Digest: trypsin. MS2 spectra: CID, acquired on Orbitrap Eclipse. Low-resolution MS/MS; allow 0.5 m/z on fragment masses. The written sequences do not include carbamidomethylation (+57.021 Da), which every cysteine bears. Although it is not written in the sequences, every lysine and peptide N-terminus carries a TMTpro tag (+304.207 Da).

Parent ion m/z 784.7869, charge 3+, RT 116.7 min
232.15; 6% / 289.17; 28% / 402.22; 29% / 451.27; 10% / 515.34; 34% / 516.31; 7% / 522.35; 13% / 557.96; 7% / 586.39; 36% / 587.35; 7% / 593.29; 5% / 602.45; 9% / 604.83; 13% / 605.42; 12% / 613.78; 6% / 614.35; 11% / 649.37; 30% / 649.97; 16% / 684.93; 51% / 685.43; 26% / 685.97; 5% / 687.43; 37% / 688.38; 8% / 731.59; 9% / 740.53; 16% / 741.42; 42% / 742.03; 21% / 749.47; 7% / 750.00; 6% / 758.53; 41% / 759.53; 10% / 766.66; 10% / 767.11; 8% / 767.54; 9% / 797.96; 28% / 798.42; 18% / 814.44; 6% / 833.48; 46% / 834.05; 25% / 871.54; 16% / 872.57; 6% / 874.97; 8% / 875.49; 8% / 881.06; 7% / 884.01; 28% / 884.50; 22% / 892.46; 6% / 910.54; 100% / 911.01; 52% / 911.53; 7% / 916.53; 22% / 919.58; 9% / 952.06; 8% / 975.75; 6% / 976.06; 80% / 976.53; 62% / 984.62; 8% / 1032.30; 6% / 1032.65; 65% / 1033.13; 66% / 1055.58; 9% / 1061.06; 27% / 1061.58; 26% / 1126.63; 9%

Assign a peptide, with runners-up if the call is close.
SPLPDPESVAALLATALLGGR (99%)

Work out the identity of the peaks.
910.54 = b16-18(2+), 976.06 = b17(2+), 1032.65 = b18(2+), 684.93 = b11(2+), 833.48 = b14(2+), 741.42 = b12(2+), 758.53 = y8, 687.43 = y7, 586.39 = y6, 515.34 = y5, 649.37 = b10(2+), 402.22 = y4, 884.01 = b15(2+), 289.17 = y3, 797.96 = b13(2+), 1061.06 = b19(2+), 871.54 = y9, 740.53 = y8-18, 759.53 = y8 M+1, 1055.58 = y11, 602.45 = b3, 919.58 = b16(2+), 1126.63 = y12, 688.38 = y7 M+1, 874.97 = b15-18(2+), 984.62 = y10, 587.35 = y6 M+1, 516.31 = y5 M+1, 814.44 = b5, 232.15 = y2, 872.57 = y9 M+1